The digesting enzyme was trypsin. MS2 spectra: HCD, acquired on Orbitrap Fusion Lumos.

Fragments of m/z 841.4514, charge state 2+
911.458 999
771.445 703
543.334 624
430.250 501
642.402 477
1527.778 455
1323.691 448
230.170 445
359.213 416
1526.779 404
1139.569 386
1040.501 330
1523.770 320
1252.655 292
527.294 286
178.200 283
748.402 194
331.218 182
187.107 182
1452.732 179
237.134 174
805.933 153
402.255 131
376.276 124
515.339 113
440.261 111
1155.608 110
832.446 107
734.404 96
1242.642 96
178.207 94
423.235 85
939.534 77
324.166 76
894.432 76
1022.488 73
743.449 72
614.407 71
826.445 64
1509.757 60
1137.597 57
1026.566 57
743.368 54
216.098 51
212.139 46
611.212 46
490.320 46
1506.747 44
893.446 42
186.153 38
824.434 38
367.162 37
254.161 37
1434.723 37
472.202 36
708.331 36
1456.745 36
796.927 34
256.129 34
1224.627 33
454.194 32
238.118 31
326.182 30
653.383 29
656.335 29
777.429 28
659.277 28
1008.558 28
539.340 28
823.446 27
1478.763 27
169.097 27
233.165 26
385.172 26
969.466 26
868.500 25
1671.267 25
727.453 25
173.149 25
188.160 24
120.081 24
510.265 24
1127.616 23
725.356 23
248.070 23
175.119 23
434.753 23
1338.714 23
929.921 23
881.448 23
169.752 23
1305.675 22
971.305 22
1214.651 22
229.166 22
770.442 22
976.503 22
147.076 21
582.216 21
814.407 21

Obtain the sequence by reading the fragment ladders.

In neutral form, the 2+ precursor at m/z 841.4514 has a mass of 1680.888 Da.

Starting from water plus a proton (19.018), the y series reads from the C-terminus:
y2 187.107: +168.089 = a gap that could be A + P
y4 440.261: +253.154 = a gap that could be P + R
y5 527.294: +87.033 = S
y6 656.335: +129.041 = E
y7 743.368: +87.033 = S
y8 814.407: +71.039 = A
y9 911.458: +97.051 = P
y10 1040.501: +129.043 = E
y11 1139.569: +99.068 = V
y12 1252.655: +113.086 = L/I
y13 1323.691: +71.036 = A
MH+ - last y ion: 358.20 = E with the terminal +229.16

b series | from N-terminus | start H+ (1.007):
b1 359.213: +358.206 = E with the terminal +229.16
b2 430.250: +71.037 = A
b3 543.334: +113.084 = L/I
b4 642.402: +99.068 = V
b5 771.445: +129.043 = E
b6 868.500: +97.055 = P
b7 939.534: +71.034 = A
b8 1026.566: +87.032 = S
b9 1155.608: +129.042 = E
b10 1242.642: +87.034 = S

Sequence with mass gaps: (+229.16)-EALVEPASES{253.154}{168.089}. Each L may be isoleucine.

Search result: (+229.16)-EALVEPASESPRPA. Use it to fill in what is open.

The gap of 253.154 is PR, calculated 253.154.
The gap of 168.089 is PA, calculated 168.090.
The whole peptide comes to 1680.889 Da, against 1680.888 measured.

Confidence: confident, 99%
Interpreted peaks:
169.10 y2-H2O
187.11 y2
230.17 tag ion
238.12 int PAS-H2O
254.16 int PR
256.13 int PAS
326.18 y3-NH3
331.22 a1
359.21 b1
385.17 int EPAS
402.26 a2
423.24 y4-NH3
430.25 b2
440.26 y4
472.20 int PASES
510.27 y5-NH3
515.34 a3
527.29 y5
543.33 b3
614.41 a4
642.40 b4
656.34 y6
725.36 y7-H2O
743.37 y7
743.45 a5
748.40 b12 2+
771.45 b5
796.93 b13 2+
814.41 y8
832.45 precursor-H2O 2+
868.50 b6
893.45 y9-H2O
894.43 y9-NH3
911.46 y9
939.53 b7
1008.56 b8-H2O
1022.49 y10-H2O
1026.57 b8
1040.50 y10
1127.62 a9
1137.60 b9-H2O
1139.57 y11
1155.61 b9
1214.65 a10
1224.63 b10-H2O
1242.64 b10
1252.66 y12
1305.68 y13-H2O
1323.69 y13
1478.76 b12-NH3